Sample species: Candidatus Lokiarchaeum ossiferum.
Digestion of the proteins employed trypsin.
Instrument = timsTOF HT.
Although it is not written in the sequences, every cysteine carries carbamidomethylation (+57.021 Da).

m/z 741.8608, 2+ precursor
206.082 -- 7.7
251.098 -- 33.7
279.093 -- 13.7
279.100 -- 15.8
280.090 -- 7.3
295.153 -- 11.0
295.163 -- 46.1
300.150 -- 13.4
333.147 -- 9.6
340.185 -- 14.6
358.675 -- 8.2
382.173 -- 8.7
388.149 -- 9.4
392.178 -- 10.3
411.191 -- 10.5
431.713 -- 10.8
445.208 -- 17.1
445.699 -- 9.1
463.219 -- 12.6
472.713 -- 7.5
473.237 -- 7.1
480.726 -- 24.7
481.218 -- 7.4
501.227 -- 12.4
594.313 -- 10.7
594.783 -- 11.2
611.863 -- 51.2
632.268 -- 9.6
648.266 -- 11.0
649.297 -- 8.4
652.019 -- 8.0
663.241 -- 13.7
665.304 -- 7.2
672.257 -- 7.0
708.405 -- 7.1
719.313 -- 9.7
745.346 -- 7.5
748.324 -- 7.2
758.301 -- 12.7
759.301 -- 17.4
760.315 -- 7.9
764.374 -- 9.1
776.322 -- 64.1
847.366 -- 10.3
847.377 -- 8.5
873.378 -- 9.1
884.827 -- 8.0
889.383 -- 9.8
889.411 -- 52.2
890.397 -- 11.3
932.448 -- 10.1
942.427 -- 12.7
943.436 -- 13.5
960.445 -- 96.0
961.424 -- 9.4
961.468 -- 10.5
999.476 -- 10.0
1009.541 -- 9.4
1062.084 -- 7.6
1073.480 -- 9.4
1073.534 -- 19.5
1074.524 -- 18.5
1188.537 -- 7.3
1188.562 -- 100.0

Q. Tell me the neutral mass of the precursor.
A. Applying (m/z − 1.00728) × 2 yields 1481.707 Da.

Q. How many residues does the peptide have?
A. Length: 13 residues.

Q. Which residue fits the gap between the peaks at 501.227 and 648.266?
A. For a gap of 147.039, the match is methionine (M) with oxidation, with residue mass 147.035.

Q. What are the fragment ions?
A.
1188.562: b(11)
960.445: b(9)
776.322: b(7)
889.411: b(8)
295.163: y(2)
1073.534: b(10)
759.301: b(7)-NH3
279.100: DY internal
943.436: b(9)-NH3
942.427: b(9)-H2O
758.301: b(7)-H2O
463.219: AIDY internal
501.227: b(5)
648.266: b(6)
594.313: y(5)
392.178: y(3)-H2O
932.448: a(9)
388.149: SQGD internal
748.324: a(7)
473.237: a(5)

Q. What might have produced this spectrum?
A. ISQGDM[+15.9949]QLAIDYL
Confidence: 99%